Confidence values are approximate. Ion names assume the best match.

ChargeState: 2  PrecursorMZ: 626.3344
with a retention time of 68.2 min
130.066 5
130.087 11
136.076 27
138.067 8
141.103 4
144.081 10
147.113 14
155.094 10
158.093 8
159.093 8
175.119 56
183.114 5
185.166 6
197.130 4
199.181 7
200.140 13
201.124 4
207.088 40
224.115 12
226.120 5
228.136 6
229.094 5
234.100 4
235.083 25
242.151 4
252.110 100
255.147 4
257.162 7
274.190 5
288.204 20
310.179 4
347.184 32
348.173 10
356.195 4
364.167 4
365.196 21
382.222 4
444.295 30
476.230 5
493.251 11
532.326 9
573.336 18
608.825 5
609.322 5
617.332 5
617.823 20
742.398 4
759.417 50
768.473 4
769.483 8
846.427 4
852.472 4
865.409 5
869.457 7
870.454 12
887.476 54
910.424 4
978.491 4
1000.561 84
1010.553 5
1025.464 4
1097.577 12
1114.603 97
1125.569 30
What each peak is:
m/z 175.12: y1 +R
m/z 274.19: y2 +V
m/z 444.30: y4 +GL
m/z 573.34: y5 +E
m/z 759.42: y6 +W
m/z 887.48: y7 +Q
m/z 1000.56: y8 +L
m/z 1114.60: y9 +N
m/z 252.11: b2 +HN
m/z 365.20: b3 +L
m/z 493.25: b4 +Q
m/z 978.49: b8
m/z 158.09: y1-NH3
m/z 257.16: y2-NH3
m/z 870.45: y7-NH3
m/z 1097.58: y9-NH3
m/z 234.10: b2-H2O
m/z 235.08: b2-NH3
m/z 347.18: b3-H2O
m/z 476.23: b4-NH3
m/z 224.12: a2
m/z 617.33: p-H2O++
m/z 617.82: p-NH3++
m/z 200.14: int NL-CO
m/z 228.14: int NL
m/z 242.15: int LQ
m/z 356.20: int NLQ
m/z 159.09: W immonium
Proposed sequence: HNLQWEGLVR [0.99]
Monoisotopic mass: 1250.6520 Da
Mass error: +1.8 ppm
Intensity explained: 70%
Cleavages seen: 8 of 9
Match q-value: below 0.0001
From protein: Bacterial surface antigen (D15) domain-containing protein (101738224, A0A8R2AJZ2)
Location: 228-237

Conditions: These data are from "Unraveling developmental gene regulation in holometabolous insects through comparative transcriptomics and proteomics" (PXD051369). Taxonomy: Bombyx mori. The sample: material: whole animal; time: pupa, day 3 post-pupation; stage: pupa. Protein cleavage by trypsin. For these measurements the instrument was Orbitrap Exploris 480 and fragmentation was done by HCD.